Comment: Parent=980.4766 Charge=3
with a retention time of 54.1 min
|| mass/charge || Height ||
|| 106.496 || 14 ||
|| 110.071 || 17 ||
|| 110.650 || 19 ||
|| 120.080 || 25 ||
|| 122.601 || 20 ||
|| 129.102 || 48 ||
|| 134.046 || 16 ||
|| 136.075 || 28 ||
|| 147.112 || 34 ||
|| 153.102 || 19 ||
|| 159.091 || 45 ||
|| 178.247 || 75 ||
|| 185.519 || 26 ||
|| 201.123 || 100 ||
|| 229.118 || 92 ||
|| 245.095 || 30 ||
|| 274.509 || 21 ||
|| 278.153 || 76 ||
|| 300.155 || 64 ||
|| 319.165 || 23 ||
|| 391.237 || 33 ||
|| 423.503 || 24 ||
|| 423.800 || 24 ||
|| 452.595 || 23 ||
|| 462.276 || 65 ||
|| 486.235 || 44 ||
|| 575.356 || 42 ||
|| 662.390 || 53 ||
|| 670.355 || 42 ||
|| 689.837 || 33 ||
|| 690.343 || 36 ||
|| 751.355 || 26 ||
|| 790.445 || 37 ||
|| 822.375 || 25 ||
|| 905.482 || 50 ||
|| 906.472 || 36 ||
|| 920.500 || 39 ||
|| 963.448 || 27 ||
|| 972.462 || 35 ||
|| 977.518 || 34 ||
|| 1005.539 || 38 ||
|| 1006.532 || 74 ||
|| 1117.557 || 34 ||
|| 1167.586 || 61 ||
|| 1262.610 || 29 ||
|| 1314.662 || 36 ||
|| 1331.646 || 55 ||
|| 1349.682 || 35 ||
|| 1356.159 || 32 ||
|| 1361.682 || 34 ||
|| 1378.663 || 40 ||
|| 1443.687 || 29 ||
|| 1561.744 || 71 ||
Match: DLAWIALHGPMGSPDPM(+15.99)QTN(+0.98)QSIAIMK
Estimated confidence: 80%
Alternatives: DLAWIALHGPMGSPDP(+15.99)MQTN(+0.98)QSIAIMK (confidence 15%)
Precursor neutral mass: 2938.408 Da
Identified fragments (best match):
147.112 → y1
278.153 → y2
391.237 → y3
462.276 → y4
575.356 → y5
662.390 → y6
790.445 → y7
905.482 → y8
1006.532 → y9
1378.663 → y12
689.837 → y12 2+
1356.159 → y25 2+
229.118 → b2
300.155 → b3
486.235 → b4
670.355 → b6
920.500 → b8
977.518 → b9
1349.682 → b13
1561.744 → b15
1331.646 → b25 2+
129.102 → y1-H2O
1117.557 → y10-NH3
201.123 → a2
245.095 → internal PM(+15.99)
110.071 → immonium H
159.091 → immonium W
690.343 → y12 2+ isotope

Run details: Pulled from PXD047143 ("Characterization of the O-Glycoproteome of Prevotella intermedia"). Organism of origin: Prevotella intermedia ATCC 25611 = DSM 20706. Recorded for this sample: strain: ATCC 25611. The proteins were cleaved with trypsin. The spectra were recorded on Orbitrap Fusion Lumos.